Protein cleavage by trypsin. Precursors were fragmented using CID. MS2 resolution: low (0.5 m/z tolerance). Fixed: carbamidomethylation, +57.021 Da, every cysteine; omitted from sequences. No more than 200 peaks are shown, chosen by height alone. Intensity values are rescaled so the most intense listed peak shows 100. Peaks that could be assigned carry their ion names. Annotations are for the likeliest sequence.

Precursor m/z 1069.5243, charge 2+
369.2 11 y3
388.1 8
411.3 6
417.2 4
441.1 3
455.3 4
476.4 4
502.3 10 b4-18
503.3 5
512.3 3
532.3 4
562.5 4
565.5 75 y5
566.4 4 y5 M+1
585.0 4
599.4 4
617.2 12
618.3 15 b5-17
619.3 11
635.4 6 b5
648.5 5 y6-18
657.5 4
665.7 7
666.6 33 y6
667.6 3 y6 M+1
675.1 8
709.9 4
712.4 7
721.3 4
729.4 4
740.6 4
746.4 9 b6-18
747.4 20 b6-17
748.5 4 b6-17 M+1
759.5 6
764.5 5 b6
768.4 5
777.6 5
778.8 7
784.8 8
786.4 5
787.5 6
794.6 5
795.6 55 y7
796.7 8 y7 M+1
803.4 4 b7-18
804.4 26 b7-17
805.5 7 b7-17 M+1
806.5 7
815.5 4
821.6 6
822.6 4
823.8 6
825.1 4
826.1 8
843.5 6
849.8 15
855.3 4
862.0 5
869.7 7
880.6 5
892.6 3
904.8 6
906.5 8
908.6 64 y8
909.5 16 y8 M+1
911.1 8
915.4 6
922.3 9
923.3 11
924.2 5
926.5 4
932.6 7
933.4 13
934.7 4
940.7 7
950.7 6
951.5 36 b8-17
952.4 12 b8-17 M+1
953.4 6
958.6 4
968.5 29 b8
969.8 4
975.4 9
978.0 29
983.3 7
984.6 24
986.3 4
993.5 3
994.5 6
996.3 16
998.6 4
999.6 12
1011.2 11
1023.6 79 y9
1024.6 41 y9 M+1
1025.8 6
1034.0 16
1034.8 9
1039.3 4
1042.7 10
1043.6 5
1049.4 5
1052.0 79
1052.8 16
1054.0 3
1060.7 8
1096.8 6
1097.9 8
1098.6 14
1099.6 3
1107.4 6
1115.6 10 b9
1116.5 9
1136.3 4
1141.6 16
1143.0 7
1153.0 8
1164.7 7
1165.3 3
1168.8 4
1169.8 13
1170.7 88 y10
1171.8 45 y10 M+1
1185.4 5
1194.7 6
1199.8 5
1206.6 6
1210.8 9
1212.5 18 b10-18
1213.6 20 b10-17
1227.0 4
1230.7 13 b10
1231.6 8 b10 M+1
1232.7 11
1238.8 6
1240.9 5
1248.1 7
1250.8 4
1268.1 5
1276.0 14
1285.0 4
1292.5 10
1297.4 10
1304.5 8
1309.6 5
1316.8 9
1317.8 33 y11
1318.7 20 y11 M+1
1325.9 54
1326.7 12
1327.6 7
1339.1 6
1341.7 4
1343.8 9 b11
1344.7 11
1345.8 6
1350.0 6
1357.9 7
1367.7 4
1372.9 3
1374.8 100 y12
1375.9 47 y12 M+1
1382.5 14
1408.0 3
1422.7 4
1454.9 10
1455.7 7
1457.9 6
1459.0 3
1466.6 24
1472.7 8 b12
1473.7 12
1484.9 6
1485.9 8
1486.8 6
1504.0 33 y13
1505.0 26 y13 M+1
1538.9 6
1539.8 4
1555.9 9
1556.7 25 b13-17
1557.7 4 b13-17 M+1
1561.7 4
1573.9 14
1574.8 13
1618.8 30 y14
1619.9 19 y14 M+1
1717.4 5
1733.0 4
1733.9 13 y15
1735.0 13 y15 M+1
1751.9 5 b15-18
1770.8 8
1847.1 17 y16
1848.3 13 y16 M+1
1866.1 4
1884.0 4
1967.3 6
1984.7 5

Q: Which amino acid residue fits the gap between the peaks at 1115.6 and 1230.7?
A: The spacing comes out at 115.1. That corresponds to aspartate (D), residue mass 115.0.

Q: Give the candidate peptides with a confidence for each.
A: QYLDDEGFFDIETPVLTK[Label:13C(6)15N(2)] (prob. 0.99)

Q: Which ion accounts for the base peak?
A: The peak at m/z 1374.8 is y12: the last 12 residues (GFFDIETPVLTK), charge 1+.

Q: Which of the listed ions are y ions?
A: y3, y5, y6, y7, y8, y9, y10, y11, y12, y13, y14, y15 and y16.

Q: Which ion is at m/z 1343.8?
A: Peak at m/z 1343.8, assigned b11: the first 11 residues (QYLDDEGFFDI), charge 1+.